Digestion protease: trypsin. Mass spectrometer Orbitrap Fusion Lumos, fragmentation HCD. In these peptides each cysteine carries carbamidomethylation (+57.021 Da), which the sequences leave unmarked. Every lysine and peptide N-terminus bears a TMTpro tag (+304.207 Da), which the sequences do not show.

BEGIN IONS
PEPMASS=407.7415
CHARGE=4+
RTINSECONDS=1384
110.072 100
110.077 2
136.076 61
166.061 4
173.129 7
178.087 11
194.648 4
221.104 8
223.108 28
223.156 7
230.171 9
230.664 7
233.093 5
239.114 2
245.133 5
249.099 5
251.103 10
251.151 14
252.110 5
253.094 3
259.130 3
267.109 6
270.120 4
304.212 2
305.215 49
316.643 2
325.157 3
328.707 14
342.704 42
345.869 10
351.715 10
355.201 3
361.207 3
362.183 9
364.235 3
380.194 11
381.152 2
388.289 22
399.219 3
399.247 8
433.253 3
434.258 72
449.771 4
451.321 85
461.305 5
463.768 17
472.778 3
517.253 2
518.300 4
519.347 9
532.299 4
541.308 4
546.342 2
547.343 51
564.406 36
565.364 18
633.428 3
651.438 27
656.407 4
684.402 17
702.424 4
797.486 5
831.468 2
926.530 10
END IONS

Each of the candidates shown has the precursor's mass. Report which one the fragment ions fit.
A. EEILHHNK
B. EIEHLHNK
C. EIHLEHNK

EIHLEHNK (C).

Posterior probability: 99%
Assigned peaks:
m/z 110.072: imm(H)
m/z 451.321: y1+
m/z 434.258: b1+
m/z 547.343: b2+
m/z 305.215: tag ion
m/z 342.704: b3++
m/z 565.364: y2+
m/z 463.768: b5++
m/z 684.402: b3+
m/z 251.151: int. IH
m/z 380.194: int. HLE
m/z 351.715: y3++
m/z 926.530: b5+
m/z 519.347: a2+
m/z 362.183: int. HLE-H2O
m/z 399.247: b4++
m/z 223.156: int. IH-CO
m/z 267.109: int. EH
m/z 249.099: int. EH-H2O
m/z 797.486: b4+
m/z 252.110: int. HN
m/z 532.299: b6++
m/z 541.308: y6++
m/z 656.407: a3+
m/z 702.424: y3+
m/z 361.207: y6+++
m/z 355.201: b6+++
m/z 472.778: y5++
m/z 364.235: int. IHL
m/z 831.468: y4+
m/z 381.152: int. EHN
m/z 517.253: int. HLEH
m/z 239.114: int. EH-CO